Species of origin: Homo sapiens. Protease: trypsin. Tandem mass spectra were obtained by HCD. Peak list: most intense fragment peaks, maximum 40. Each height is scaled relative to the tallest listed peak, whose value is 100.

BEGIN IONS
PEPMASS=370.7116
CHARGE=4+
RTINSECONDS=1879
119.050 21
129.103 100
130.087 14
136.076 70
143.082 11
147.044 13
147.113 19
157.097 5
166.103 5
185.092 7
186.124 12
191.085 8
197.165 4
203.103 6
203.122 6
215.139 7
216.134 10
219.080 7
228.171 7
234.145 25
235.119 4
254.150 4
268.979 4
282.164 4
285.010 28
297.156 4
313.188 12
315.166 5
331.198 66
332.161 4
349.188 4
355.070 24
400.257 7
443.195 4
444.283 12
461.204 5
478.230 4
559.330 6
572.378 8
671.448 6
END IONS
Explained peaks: {"129.103": "y1-18", "136.076": "imm(Y)", "331.198": "y3", "234.145": "y2", "147.113": "y1", "130.087": "y1-17", "444.283": "y4", "313.188": "y3-18", "186.124": "internal-GK", "216.134": "y2-18", "572.378": "y5", "191.085": "internal-SM-28", "228.171": "internal-VK", "219.080": "internal-SM", "185.092": "internal-PS", "671.448": "y6", "315.166": "internal-GKE", "157.097": "y3-18(2+)", "461.204": "b4-17", "166.103": "y3(2+)", "478.230": "b4", "349.188": "b3", "332.161": "b3-17", "297.156": "internal-GKE-18"}
ID: YGKELSMVKIPSK (firm)
Modifications: none
Monoisotopic mass: 1478.8167 Da
Bonds covered: 8 of 12
Source protein: Acid-sensing ion channel 1 (ASIC1, P78348)
Location: 372-384
Observed mass: 1478.817 Da